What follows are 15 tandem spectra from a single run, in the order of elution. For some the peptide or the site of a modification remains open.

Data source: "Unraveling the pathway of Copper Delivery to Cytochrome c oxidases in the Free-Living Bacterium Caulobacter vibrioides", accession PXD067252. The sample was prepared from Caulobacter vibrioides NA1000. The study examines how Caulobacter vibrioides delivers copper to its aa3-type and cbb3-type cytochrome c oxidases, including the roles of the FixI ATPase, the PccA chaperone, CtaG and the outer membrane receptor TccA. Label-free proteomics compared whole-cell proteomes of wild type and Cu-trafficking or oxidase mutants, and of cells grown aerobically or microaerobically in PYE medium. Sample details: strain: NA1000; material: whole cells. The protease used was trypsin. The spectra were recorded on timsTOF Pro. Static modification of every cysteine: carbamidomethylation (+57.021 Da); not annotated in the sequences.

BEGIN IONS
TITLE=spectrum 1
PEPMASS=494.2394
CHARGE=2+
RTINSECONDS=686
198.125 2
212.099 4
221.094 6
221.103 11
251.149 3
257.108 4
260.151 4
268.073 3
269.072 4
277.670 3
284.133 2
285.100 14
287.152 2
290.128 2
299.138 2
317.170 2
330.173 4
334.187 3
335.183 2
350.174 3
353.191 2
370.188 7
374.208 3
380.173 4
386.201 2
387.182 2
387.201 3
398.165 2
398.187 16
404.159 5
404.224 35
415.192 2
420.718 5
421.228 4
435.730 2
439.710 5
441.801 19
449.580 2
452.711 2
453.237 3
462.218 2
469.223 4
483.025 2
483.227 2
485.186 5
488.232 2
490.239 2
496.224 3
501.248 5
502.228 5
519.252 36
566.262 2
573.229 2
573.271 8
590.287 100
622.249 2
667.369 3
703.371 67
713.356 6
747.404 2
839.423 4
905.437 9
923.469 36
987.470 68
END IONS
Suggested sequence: HM[Oxidation]AEKEAR - 70%; else something unlisted - 30%
Observed mass: 986.464 Da
Assignments: 221.103 is b2-CH4SO, 257.108 is a2, 285.100 is b2, 485.186 is b4, 703.371 is y6, 987.470 is precursor

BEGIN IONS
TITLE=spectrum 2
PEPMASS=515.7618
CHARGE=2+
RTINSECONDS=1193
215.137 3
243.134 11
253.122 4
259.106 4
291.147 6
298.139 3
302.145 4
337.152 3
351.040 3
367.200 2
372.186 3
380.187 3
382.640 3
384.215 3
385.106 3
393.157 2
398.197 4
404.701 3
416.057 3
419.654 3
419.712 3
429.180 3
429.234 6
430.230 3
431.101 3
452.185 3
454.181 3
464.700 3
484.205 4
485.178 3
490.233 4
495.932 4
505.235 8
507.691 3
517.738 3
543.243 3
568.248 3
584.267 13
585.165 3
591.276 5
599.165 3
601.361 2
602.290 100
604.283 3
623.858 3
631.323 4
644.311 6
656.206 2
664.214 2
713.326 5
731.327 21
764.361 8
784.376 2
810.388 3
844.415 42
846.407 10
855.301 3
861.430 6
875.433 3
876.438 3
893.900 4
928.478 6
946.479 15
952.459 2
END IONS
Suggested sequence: SVLEPTNDR - 99%
Chemical formula: C42H71N13O17 | Cleavages seen: 4 of 8 | Observed mass: 1029.509 Da
Assignments: 215.137 is int(LE-CO), 243.134 is int(LE), 253.122 is y4^2, 429.234 is b4, 505.235 is y4, 602.290 is y5, 713.326 is y6-H2O, 731.327 is y6, 844.415 is y7

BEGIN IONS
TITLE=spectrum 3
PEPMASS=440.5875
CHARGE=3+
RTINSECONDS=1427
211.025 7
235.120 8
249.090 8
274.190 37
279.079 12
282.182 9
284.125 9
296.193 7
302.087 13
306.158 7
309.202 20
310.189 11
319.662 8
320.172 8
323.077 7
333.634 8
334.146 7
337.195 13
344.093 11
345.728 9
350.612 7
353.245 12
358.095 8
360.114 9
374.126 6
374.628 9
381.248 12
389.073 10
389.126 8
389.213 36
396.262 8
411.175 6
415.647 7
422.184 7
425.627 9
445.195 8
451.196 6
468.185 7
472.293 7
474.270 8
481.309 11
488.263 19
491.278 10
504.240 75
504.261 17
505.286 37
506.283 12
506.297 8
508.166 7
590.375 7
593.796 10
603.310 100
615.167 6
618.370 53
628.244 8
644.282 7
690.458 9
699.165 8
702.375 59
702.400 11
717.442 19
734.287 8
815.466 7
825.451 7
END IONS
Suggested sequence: KAHPALVVDDVR - 99%
Chemical formula: C58H98N18O17 | Cleavages seen: 7 of 11 | Observed mass: 1318.741 Da
Assignments: 235.120 is int(HP), 274.190 is y2, 282.182 is int(PAL), 306.158 is int(AHP), 309.202 is a3, 320.172 is b3-NH3, 337.195 is b3, 381.248 is int(PALV), 389.213 is y3, 488.263 is b5-NH3, 504.240 is y4, 505.286 is b5, 590.375 is a6, 603.310 is y5, 618.370 is b6, 702.375 is y6, 717.442 is b7, 815.466 is y7

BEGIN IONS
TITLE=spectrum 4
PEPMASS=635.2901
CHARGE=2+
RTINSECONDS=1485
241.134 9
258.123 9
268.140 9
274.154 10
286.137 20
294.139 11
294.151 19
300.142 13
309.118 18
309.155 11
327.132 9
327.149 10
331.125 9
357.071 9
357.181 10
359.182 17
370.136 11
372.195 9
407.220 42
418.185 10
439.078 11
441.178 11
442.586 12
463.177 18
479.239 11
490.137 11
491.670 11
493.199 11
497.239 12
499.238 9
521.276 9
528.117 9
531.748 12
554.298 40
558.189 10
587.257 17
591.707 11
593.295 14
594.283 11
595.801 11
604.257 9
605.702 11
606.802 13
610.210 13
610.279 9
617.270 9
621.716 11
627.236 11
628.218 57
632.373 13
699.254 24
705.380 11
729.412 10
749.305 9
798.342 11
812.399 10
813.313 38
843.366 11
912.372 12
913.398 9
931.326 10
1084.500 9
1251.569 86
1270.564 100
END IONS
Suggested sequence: QGSADDAAFIM[Oxidation]K - 90%
Chemical formula: C53H84N14O20S | Cleavages seen: 4 of 11 | Observed mass: 1268.566 Da
Assignments: 294.151 is y2, 327.132 is b4-NH3, 441.178 is b5-H2O, 499.238 is y9^2, 554.298 is y4, 627.236 is b7-H2O, 628.218 is b7-NH3, 632.373 is y6-CH4SO, 699.254 is b8-NH3, 1084.500 is y10

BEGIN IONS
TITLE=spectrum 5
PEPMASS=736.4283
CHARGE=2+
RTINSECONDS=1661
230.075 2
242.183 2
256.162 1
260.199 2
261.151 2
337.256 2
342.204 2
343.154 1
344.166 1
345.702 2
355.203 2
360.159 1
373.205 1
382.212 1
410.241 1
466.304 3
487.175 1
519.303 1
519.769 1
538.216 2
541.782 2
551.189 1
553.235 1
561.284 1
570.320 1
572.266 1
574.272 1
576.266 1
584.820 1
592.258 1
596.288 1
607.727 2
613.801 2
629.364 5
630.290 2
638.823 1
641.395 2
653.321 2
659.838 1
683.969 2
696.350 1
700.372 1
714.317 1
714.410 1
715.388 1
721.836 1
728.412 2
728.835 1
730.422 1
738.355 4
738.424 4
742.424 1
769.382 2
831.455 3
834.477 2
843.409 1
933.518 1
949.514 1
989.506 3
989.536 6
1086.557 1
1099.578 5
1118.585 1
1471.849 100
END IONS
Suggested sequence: KLLQGTTQNDLIK - 90%
Chemical formula: C64H114N18O21 | Cleavages seen: 6 of 12 | Observed mass: 1470.842 Da
Assignments: 242.183 is b2, 260.199 is y2, 337.256 is b3-H2O, 466.304 is b4-NH3, 541.782 is b10-NH3^2, 641.395 is b6, 730.422 is y6, 831.455 is y7, 989.536 is y9, 1099.578 is b10, 1471.849 is precursor

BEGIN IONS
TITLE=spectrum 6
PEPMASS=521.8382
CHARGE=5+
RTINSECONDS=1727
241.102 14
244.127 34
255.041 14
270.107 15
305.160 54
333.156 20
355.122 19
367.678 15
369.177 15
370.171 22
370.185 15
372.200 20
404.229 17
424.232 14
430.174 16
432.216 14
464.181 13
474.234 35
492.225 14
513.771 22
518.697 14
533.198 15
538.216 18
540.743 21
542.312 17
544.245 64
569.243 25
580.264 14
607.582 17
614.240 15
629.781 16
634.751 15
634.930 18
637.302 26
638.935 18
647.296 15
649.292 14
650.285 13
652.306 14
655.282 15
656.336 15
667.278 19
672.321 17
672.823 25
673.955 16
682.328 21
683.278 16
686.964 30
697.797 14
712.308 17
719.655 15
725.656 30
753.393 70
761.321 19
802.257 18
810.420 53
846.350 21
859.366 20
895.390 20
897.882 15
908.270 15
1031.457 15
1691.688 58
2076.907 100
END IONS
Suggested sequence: AGGFVPGGASLHNCMSDHGPDVASHK - 90%
Chemical formula: C109H165N35O36S2 | Cleavages seen: 9 of 25 | Observed mass: 2604.155 Da
Assignments: 270.107 is int(GPD), 305.160 is a4, 333.156 is b4, 369.177 is int(GPDV), 370.171 is int(PGGAS), 404.229 is a5, 424.232 is y4-H2O, 432.216 is b5, 474.234 is y9^2, 656.336 is y6, 673.955 is y19^3, 753.393 is y7, 810.420 is y8, 846.350 is y15^2, 1691.688 is y15, 2076.907 is y20

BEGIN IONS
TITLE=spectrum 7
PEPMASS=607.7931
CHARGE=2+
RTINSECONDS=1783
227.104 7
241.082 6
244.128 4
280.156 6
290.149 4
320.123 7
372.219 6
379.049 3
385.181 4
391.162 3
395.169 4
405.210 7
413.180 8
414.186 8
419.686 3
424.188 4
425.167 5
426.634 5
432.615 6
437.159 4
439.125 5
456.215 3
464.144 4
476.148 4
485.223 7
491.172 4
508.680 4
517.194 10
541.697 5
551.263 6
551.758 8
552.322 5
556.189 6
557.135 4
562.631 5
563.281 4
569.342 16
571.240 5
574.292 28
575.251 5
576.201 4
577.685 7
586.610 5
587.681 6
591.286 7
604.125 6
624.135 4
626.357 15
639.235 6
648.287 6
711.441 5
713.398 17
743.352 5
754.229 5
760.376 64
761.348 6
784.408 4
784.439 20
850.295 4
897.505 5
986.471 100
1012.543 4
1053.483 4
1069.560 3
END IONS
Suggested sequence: LDPEWGEVNR - 90%
Chemical formula: C53H79N15O18 | Cleavages seen: 3 of 9 | Observed mass: 1213.572 Da
Assignments: 395.169 is int(PEW-H2O), 413.180 is int(PEW), 485.223 is y8-NH3^2, 574.292 is y5, 743.352 is y6-NH3, 760.376 is y6, 986.471 is y8

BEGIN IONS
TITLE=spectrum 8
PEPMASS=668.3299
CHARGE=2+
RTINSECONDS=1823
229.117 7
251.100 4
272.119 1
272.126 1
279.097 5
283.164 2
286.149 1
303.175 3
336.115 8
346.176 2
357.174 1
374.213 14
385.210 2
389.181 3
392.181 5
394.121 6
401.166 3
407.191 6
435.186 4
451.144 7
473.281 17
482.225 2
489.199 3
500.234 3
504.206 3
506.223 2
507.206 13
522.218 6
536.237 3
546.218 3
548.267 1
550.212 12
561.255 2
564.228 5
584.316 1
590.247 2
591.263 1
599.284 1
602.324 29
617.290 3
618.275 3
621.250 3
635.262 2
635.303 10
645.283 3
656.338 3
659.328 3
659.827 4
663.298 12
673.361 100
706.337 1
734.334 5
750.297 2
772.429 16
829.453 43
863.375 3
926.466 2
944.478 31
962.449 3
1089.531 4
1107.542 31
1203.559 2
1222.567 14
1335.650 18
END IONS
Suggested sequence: YLPVTDESGAQR - 90%
Chemical formula: C57H90N16O21 | Cleavages seen: 4 of 11 | Observed mass: 1334.645 Da
Assignments: 286.149 is y2-NH3, 303.175 is y2, 374.213 is b3, 473.281 is b4, 659.328 is precursor-H2O^2, 659.827 is precursor-NH3^2, 863.375 is y8, 962.449 is b9, 1335.650 is precursor

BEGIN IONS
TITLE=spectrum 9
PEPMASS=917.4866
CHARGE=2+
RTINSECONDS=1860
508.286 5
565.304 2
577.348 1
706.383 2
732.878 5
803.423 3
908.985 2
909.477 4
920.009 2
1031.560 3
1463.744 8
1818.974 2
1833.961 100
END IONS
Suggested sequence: ATVVHGHTPVEEVFVGR - 90%
Chemical formula: C82H128N24O24 | Cleavages seen: 6 of 16 | Observed mass: 1832.959 Da
Assignments: 508.286 is b5, 565.304 is b6, 577.348 is y5, 706.383 is y6, 803.423 is b8, 908.985 is precursor-NH3^2, 1031.560 is y9, 1463.744 is y13, 1833.961 is precursor

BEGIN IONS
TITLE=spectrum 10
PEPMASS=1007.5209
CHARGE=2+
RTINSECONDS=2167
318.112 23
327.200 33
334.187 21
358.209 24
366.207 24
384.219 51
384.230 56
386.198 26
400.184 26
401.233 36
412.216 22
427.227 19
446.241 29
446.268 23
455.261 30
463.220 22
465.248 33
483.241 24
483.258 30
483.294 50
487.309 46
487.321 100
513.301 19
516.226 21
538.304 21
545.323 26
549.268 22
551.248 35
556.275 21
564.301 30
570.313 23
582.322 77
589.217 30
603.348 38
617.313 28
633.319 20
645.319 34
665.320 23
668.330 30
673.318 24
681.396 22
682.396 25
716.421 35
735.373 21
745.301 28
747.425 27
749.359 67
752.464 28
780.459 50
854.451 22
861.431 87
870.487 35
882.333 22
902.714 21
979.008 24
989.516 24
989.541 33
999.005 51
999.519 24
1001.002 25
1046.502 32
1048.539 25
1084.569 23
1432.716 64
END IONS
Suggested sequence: GPTGVAVVVSTGEAEDVEAVK - 90%
Chemical formula: C86H144N22O33 | Cleavages seen: 9 of 20 | Observed mass: 2013.027 Da
Assignments: 327.200 is int(GVAV), 412.216 is b5, 446.268 is y4, 455.261 is a6, 465.248 is b6-H2O, 483.258 is b6, 545.323 is y5, 582.322 is b7, 681.396 is b8, 752.464 is a9, 780.459 is b9, 979.008 is y20^2, 999.005 is precursor-NH3^2, 1046.502 is y10, 1432.716 is y14

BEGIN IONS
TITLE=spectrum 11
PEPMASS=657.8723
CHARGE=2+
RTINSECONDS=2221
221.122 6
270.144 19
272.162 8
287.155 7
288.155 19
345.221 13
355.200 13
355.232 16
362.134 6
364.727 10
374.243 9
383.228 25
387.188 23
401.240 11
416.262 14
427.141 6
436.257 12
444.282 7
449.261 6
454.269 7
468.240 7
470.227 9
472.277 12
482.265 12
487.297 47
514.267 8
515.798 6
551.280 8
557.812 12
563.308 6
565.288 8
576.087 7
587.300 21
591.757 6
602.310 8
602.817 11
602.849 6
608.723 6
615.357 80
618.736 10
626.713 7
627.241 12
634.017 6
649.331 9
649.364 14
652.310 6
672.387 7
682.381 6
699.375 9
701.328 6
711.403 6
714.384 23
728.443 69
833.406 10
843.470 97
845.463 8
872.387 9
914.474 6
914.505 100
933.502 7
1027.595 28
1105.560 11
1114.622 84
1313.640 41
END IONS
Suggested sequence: TVSLADIQAAAVR - 99%
Chemical formula: C56H99N17O19 | Cleavages seen: 9 of 12 | Observed mass: 1313.730 Da
Assignments: 270.144 is b3-H2O, 272.162 is int(SLA), 288.155 is b3, 345.221 is y3, 364.727 is y7^2, 383.228 is b4-H2O, 387.188 is int(SLAD), 401.240 is b4, 416.262 is y4, 444.282 is a5, 454.269 is b5-H2O, 472.277 is b5, 487.297 is y5, 557.812 is y11^2, 587.300 is b6, 615.357 is y6, 649.364 is precursor-NH3^2, 682.381 is b7-H2O, 728.443 is y7, 843.470 is y8, 914.505 is y9, 1027.595 is y10, 1114.622 is y11

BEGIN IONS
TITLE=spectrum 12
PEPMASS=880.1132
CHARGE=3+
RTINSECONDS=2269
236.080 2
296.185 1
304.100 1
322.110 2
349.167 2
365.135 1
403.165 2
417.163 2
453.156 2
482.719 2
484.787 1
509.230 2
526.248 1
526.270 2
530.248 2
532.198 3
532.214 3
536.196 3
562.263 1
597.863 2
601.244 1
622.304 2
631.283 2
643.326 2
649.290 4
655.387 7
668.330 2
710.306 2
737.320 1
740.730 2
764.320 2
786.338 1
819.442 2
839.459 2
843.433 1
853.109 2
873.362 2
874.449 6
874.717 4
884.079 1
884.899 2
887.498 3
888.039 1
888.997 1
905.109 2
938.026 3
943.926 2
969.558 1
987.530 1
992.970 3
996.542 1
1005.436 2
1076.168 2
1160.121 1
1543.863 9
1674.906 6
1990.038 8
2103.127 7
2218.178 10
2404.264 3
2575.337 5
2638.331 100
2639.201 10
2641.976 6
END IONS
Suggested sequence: M[Oxidation]SSVDIDTVMPHDLINAKPAAAAVR - 99%
Chemical formula: C112H188N32O37S2 | Cleavages seen: 12 of 24 | Observed mass: 2637.318 Da
Assignments: 304.100 is b3-H2O, 322.110 is b3, 403.165 is b4-H2O, 484.787 is y10^2, 536.196 is b5, 597.863 is y12^2, 631.283 is b6-H2O, 649.290 is b6, 655.387 is y7, 764.320 is b7, 874.449 is precursor-NH3^3, 887.498 is y17^2, 938.026 is y18^2, 1543.863 is y15, 1674.906 is y16, 1990.038 is y19, 2103.127 is y20, 2218.178 is y21, 2404.264 is y23, 2638.331 is precursor

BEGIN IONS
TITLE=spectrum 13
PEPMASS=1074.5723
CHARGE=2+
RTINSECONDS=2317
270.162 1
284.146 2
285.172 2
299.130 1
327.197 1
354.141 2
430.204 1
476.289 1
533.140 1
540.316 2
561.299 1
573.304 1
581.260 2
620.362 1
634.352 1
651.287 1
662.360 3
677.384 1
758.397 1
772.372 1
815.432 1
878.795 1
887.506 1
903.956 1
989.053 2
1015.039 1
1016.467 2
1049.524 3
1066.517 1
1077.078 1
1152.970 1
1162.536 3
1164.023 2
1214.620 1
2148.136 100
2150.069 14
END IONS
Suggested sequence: GDKLFTGPVAIAYGPDAVSAAK - 60%; else something unlisted - 40%
Observed mass: 2147.130 Da
Assignments: 561.299 is b5, 573.304 is y12-NH3^2, 634.352 is a6, 662.360 is b6, 758.397 is y8, 815.432 is y9, 1049.524 is y11, 2148.136 is precursor

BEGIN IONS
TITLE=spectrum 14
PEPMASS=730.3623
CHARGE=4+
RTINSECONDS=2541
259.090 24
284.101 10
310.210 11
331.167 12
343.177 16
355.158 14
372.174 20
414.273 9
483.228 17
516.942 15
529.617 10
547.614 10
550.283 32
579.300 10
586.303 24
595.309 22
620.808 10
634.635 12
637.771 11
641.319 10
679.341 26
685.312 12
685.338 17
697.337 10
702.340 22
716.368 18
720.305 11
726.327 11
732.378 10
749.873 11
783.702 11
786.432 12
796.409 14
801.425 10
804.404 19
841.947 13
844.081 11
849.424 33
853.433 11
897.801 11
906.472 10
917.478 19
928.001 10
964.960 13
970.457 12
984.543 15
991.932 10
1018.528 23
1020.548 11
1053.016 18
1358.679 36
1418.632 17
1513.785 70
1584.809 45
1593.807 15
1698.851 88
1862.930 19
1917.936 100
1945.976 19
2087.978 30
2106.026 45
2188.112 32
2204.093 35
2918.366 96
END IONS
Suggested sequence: EELLTEVWGYNAGVTTHTLETHVYR - 99%
Chemical formula: C131H196N34O42 | Cleavages seen: 12 of 24 | Observed mass: 2917.420 Da
Assignments: 259.090 is b2, 343.177 is int(VWG), 372.174 is b3, 586.303 is b5, 679.341 is y11^2, 697.337 is b6-H2O, 702.340 is y18^3, 796.409 is b7-H2O, 804.404 is y6, 917.478 is y7, 1018.528 is y8, 1053.016 is y18^2, 1513.785 is y13, 1584.809 is y14, 1698.851 is y15, 2087.978 is y18-NH3, 2204.093 is y19

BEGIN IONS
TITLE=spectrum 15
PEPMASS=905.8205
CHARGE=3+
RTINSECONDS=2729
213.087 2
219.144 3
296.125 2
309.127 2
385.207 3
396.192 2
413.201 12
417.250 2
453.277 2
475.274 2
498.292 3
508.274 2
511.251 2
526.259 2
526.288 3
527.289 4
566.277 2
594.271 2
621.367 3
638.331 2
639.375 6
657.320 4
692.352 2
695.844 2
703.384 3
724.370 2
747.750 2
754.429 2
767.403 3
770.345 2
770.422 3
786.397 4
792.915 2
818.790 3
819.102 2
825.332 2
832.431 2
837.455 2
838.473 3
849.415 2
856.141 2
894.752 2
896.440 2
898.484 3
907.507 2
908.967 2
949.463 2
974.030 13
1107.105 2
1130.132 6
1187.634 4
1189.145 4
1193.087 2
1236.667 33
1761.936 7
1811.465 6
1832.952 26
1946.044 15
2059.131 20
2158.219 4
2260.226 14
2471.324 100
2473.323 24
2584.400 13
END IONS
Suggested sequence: MLPDTVLIAVEERPALAVWQNHGR - 90%
Chemical formula: C121H195N35O34S | Cleavages seen: 11 of 23 | Observed mass: 2714.440 Da
Assignments: 213.087 is int(PD), 526.288 is int(PDTVL), 594.271 is y5-NH3, 639.375 is int(PDTVLI), 657.320 is b6, 767.403 is y13^2, 770.422 is b7, 896.440 is y7, 1130.132 is y20^2, 1187.634 is y21^2, 1761.936 is y15, 1832.952 is y16, 1946.044 is y17, 2059.131 is y18, 2158.219 is y19, 2471.324 is y22, 2584.400 is y23